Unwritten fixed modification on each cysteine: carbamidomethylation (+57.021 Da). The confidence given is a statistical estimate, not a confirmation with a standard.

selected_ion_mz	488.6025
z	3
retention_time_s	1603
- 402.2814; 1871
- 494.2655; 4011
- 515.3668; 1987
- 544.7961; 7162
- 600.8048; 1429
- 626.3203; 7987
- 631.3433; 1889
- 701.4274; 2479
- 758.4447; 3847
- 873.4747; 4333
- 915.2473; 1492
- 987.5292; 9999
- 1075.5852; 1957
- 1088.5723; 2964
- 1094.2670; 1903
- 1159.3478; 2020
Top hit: LVYTNDGGEIVKGV
Reliability: 90%
Precursor mass error: +12.9 ppm
Cleavages seen: 8 of 13
Specificity: one end was not made by the enzyme
Residues the ladder does not order: L1-V2, G8-E9, V11-V14
Assignments:
402.28  y4+
494.27  y10++
515.37  y5+
544.80  y11++
626.32  y12++
701.43  y7+
758.44  y8+
873.47  y9+
987.53  y10+
1088.57  y11+

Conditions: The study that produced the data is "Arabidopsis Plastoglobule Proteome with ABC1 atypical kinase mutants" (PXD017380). Species sampled: Arabidopsis thaliana. Digestion protease: trypsin. Instrument of acquisition: Q Exactive.